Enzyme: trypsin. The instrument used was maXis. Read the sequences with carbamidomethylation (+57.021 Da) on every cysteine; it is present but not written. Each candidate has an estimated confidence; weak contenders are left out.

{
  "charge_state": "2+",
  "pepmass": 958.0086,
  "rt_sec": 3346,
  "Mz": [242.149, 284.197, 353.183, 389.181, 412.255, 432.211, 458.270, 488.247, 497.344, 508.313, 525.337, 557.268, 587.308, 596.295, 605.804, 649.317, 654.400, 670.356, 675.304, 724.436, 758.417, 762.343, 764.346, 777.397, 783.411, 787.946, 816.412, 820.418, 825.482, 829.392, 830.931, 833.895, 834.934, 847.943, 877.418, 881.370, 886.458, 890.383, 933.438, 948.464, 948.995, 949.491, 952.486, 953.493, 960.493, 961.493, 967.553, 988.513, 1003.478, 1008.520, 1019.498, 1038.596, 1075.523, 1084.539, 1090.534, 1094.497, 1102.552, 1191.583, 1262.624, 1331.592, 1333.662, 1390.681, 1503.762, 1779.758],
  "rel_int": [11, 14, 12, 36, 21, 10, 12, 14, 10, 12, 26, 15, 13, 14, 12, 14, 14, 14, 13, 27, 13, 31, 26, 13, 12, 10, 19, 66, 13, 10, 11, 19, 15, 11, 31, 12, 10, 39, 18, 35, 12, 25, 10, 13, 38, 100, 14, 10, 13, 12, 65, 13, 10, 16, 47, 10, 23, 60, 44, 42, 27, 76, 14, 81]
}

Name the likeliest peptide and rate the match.
GIIQLGAATAAALDESQSAK
Chance of being right: 99%

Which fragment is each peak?
242.15 is int(IQ); 284.20 is b3; 412.26 is b4; 497.34 is a5; 508.31 is b5-NH3; 525.34 is b5; 596.30 is y12(2+); 649.32 is y6; 724.44 is b8; 764.35 is y7; 816.41 is y17(2+); 825.48 is b9; 877.42 is y8; 948.46 is y9; 949.00 is precursor-H2O(2+); 949.49 is precursor-NH3(2+); 967.55 is b11; 1019.50 is y10; 1038.60 is b12; 1090.53 is y11; 1191.58 is y12; 1262.62 is y13; 1333.66 is y14; 1390.68 is y15; 1503.76 is y16

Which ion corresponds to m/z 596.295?
The peak at m/z 596.295 is y12(2+): the last 12 residues (TAAALDESQSAK), charge 2+.

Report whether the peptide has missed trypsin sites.
None.

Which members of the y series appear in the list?
y6, y7, y8, y9, y10, y11, y12, y13, y14, y15, y16 and y17.

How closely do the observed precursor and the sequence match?
Error in ppm: -1.7 (calculated m/z 958.0102).